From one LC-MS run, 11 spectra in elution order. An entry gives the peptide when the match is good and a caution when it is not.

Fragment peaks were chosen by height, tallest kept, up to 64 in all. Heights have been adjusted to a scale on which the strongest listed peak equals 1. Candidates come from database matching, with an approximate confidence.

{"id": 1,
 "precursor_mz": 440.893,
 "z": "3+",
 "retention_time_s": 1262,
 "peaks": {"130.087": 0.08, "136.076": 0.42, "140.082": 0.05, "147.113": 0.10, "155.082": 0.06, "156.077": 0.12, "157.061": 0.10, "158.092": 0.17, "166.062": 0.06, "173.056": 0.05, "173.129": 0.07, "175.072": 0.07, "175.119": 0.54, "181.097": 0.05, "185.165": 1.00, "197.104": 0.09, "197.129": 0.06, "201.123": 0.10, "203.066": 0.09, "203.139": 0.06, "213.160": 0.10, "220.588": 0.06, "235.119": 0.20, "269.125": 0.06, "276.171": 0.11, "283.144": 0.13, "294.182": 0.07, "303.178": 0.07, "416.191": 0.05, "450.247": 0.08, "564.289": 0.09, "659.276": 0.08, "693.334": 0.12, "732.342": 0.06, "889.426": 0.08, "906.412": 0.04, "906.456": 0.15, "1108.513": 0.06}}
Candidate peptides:
* VISDGRENFQR, 0.99
Fragment matches: 185.165 [a2]; 175.119 [y1]; 158.092 [y1-NH3]; 906.456 [y7]; 693.334 [y5]; 201.123 [internal IS]; 213.160 [b2]; 203.066 [internal SD]; 564.289 [y4]; 450.247 [y3]; 889.426 [y7-NH3]; 303.178 [y2]; 173.129 [internal IS-CO]; 175.072 [internal SD-CO]; 1108.513 [y9]; 416.191 [internal SDGR]; 173.056 [internal DG]

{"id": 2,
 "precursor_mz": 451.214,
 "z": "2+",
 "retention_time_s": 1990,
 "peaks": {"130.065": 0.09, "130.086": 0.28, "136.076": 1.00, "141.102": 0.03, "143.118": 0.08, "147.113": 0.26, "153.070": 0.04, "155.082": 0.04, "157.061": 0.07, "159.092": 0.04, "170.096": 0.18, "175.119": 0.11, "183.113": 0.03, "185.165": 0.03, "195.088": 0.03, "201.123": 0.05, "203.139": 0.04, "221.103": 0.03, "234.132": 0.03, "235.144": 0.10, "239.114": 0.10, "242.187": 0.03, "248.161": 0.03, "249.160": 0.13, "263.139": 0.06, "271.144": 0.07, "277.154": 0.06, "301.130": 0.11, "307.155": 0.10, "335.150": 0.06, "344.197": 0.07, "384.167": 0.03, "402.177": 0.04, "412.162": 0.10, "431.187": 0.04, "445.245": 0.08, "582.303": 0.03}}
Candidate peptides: unknown

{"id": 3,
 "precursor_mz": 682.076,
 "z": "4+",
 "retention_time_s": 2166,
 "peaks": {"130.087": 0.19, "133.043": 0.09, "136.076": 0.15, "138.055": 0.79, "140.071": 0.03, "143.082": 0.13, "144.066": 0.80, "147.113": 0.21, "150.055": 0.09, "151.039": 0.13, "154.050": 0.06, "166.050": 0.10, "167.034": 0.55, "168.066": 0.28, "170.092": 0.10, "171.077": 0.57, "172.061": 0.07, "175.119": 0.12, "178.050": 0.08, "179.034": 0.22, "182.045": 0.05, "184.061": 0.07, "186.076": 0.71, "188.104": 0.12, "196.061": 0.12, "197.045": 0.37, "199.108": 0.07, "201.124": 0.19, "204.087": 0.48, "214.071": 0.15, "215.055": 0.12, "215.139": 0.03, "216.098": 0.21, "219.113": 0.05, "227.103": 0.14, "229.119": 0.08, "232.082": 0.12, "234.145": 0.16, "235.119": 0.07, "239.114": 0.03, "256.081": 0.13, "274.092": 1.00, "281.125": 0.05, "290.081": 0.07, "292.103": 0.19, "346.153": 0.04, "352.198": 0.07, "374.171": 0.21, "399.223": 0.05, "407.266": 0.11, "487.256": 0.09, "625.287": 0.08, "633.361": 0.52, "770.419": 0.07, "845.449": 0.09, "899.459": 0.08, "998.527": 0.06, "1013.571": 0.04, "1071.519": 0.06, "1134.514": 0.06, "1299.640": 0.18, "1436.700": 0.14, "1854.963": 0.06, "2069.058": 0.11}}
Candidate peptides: unassigned

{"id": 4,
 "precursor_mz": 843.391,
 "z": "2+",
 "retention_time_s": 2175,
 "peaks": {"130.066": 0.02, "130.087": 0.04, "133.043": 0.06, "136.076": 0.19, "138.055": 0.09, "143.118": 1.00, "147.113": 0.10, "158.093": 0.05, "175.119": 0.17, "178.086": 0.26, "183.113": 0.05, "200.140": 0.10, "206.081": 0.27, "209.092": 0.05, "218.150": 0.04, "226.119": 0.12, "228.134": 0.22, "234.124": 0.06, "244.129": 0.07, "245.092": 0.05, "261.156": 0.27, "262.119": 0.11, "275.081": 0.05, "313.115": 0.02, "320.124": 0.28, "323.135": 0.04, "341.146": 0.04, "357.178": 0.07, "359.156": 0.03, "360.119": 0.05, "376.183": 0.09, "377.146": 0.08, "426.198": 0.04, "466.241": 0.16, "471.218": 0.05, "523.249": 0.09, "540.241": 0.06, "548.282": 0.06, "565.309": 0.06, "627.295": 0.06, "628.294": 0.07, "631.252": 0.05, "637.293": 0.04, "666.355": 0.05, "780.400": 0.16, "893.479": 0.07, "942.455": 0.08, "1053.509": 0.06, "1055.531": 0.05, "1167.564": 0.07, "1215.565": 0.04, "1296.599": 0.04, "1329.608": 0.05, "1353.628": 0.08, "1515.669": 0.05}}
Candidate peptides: unassigned

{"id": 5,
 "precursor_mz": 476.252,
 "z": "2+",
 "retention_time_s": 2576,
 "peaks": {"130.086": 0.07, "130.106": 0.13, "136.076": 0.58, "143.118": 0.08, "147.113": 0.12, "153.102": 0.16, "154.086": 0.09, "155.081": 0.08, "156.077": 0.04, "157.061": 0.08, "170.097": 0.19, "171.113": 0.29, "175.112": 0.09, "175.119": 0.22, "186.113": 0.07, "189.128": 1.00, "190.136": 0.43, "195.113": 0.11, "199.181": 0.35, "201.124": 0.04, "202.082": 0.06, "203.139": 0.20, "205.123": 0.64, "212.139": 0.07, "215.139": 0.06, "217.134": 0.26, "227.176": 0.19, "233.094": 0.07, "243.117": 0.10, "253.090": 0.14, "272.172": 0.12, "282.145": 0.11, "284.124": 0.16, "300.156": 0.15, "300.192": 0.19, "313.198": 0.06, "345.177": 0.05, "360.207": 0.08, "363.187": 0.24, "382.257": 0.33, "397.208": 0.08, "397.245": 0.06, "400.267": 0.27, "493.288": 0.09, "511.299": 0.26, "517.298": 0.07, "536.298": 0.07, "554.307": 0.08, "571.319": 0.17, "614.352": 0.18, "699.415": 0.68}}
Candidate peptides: not identified

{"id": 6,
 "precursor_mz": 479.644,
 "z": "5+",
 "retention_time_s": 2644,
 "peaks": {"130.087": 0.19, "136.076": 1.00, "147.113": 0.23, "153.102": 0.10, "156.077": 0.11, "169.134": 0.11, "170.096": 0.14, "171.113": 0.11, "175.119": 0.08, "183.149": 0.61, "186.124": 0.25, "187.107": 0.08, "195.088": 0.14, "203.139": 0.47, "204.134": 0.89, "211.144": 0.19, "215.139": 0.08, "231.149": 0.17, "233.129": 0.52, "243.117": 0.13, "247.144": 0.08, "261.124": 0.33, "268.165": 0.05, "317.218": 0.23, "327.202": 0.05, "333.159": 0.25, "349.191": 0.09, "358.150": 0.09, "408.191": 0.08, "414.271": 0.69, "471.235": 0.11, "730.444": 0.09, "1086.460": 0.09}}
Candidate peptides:
* HGYLHAEDYYKPYFPVPIGK, 0.90
Fragment matches: 136.076 [Y immonium]; 204.134 [y2]; 414.271 [y4]; 183.149 [internal PI-CO]; 233.129 [internal PY-CO]; 261.124 [internal PY]; 186.124 [y2-H2O]; 317.218 [y3]; 147.113 [y1]; 130.087 [y1-NH3]; 211.144 [internal PI]; 195.088 [b2]; 471.235 [b4]; 171.113 [internal IG]; 358.150 [b3]; 1086.460 [b9]; 187.107 [y2-NH3]; 408.191 [internal PYF]; 268.165 [internal PIG]

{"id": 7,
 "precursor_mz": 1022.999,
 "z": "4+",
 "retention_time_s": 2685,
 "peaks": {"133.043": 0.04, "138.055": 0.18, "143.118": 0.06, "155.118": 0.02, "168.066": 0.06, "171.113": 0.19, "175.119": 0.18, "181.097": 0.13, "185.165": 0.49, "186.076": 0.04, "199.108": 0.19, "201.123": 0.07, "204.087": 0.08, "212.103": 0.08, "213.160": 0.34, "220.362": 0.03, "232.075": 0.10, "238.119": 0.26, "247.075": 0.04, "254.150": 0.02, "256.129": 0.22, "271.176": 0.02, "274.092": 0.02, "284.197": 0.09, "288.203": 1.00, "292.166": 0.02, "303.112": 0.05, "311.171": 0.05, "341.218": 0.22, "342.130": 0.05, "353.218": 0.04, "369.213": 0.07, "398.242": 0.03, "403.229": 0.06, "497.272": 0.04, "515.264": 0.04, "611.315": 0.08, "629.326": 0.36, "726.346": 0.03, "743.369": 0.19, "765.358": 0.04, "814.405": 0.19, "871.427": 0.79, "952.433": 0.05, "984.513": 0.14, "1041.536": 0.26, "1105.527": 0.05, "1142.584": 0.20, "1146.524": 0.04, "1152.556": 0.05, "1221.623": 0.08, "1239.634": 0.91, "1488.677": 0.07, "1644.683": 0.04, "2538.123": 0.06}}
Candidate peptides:
* IVAC(cam)ASYKPDKEESSSGSSHAVMDISLPTGIGANPEDLR, 0.90
Fragment matches: 288.203 [y2]; 1239.634 [y12]; 871.427 [y8]; 185.165 [a2]; 629.326 [y5]; 213.160 [b2]; 1041.536 [y10]; 238.119 [internal PTG-H2O]; 256.129 [internal PTG]; 1142.584 [y11]; 171.113 [internal VA]; 199.108 [internal PT]; 814.405 [y7]; 743.369 [y6]; 175.119 [y1]; 984.513 [y9]; 181.097 [internal PT-H2O]; 232.075 [internal AC(cam)]; 284.197 [b3]; 1221.623 [y12-H2O]; 611.315 [y5-H2O]; 212.103 [internal NP]; 201.123 [internal IS]; 369.213 [internal LPTG]; 403.229 [y3]; 143.118 [internal VA-CO]; 1105.527 [b10]; 342.130 [internal PED]; 303.112 [internal AC(cam)A]; 765.358 [b7]; 497.272 [internal PTGIGA]; 133.043 [C(cam) immonium]; 515.264 [b5]; 247.075 [internal MD]; 726.346 [y6-NH3]; 271.176 [y2-NH3]; 292.166 [internal YK]

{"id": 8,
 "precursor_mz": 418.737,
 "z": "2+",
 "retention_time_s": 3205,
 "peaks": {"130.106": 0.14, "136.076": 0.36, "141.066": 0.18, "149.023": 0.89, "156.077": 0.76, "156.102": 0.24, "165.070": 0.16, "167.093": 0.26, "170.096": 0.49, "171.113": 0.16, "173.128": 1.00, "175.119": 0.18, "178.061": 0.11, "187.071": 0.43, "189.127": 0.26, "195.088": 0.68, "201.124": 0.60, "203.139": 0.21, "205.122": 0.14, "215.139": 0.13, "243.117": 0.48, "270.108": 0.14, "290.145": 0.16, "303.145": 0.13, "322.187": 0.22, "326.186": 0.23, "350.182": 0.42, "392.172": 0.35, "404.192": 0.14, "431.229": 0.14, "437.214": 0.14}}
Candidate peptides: none found

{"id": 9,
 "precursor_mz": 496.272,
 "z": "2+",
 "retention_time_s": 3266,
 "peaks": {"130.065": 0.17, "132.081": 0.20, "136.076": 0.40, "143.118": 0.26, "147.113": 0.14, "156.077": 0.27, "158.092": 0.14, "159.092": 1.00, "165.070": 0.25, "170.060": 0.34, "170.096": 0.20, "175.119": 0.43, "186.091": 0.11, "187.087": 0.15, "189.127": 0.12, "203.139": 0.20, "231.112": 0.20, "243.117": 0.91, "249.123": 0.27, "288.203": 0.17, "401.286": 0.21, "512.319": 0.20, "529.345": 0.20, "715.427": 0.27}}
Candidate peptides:
* EFWQLLR, 0.95
Fragment matches: 159.092 [W immonium]; 175.119 [y1]; 715.427 [y5]; 249.123 [a2]; 401.286 [y3]; 512.319 [y4-NH3]; 529.345 [y4]; 288.203 [y2]; 158.092 [y1-NH3]

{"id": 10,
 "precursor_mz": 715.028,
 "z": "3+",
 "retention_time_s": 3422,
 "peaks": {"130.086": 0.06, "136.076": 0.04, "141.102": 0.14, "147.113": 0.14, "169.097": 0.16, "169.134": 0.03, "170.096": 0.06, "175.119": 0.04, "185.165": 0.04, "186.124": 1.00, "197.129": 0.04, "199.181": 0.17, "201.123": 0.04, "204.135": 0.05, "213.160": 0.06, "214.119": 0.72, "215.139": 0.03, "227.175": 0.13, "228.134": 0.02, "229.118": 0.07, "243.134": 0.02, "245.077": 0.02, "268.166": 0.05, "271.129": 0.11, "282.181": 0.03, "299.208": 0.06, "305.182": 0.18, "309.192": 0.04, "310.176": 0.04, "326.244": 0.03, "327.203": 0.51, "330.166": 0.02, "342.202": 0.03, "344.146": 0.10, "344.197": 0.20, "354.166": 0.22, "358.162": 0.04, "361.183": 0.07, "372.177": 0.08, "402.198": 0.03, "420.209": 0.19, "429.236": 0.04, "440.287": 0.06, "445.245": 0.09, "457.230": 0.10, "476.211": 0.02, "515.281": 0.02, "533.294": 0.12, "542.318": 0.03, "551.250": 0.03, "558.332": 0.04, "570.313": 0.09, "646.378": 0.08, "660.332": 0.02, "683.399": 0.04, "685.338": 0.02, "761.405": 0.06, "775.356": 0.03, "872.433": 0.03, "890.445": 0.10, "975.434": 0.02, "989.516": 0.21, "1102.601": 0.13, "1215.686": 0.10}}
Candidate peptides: unknown
A peptide near this m/z would explain some peaks: NVLIVEDIIDTGK (2+), giving 147.113 [y1]; 204.135 [y2]; 214.119 [b2]; 305.182 [y3]; 327.203 [b3]; 420.209 [y4]; 440.287 [b4]; 533.294 [y5]; 646.378 [y6]; 761.405 [y7]; 890.445 [y8]; 989.516 [y9]; 1102.601 [y10]; 1215.686 [y11]

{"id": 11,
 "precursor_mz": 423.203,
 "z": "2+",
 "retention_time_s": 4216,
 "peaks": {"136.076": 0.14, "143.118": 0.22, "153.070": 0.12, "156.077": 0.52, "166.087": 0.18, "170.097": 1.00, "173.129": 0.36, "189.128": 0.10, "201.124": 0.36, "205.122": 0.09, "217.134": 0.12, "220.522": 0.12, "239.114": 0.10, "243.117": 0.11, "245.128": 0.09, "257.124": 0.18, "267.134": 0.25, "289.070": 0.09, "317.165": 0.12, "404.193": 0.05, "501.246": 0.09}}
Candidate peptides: no peptide assigned

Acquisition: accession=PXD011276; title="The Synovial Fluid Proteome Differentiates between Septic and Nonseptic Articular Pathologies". Organism: Equus caballus. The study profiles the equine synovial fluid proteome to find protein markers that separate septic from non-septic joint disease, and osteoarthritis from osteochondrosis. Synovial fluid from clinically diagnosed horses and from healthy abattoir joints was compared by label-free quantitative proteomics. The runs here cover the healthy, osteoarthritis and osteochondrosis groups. Conditions of this sample: material: synovial fluid; health: healthy; collection: post mortem, abattoir; extract: ProteoMiner low-abundance protein enrichment, on-bead tryptic digest. The peptides result from digestion with trypsin. Data were collected on Q Exactive.